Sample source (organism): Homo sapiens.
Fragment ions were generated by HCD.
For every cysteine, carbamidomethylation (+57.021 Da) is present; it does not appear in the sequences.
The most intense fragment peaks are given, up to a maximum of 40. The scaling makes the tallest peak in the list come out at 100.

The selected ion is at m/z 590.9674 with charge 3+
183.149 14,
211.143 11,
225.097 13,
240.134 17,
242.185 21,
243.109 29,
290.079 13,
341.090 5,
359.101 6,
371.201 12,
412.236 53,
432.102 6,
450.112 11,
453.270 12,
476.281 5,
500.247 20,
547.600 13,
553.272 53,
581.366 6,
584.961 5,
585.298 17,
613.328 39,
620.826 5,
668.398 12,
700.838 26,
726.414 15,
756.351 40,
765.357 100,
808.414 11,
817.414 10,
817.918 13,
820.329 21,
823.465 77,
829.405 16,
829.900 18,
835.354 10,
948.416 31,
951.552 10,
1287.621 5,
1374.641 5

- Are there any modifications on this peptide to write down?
  None.

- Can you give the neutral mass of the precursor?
  1769.880 Da. Working: subtract the proton mass 1.00728 from the m/z, then multiply by 3.

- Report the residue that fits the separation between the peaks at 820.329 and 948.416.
  Between the peaks lies a gap of 128.087, matching lysine (K), for which the residue mass is 128.095.

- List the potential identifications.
  LKECCEKPLLEKSH
Estimated probability: 0.99

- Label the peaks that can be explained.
  int. PL-CO (183.149); int. PL (211.143); y2-H2O+ (225.097); b2+ (242.185); y2+ (243.109); int. EC (290.079); y3+ (371.201); y7++ (412.236); int. ECC-H2O (432.102); int. ECC (450.112); int. PLLE (453.270); y8++ (476.281); y4+ (500.247); y13+++ (553.272); int. PLLEK (581.366); parent-H2O+++ (584.961); parent-NH3+++ (585.298); y5+ (613.328); y10++ (620.826); int. PLLEKS (668.398); b11++ (700.838); y6+ (726.414); y12-H2O++ (756.351); y12++ (765.357); b13++ (808.414); b6+ (820.329); y7+ (823.465); y13++ (829.405); y13++ isotope (829.900); b7+ (948.416); y8+ (951.552)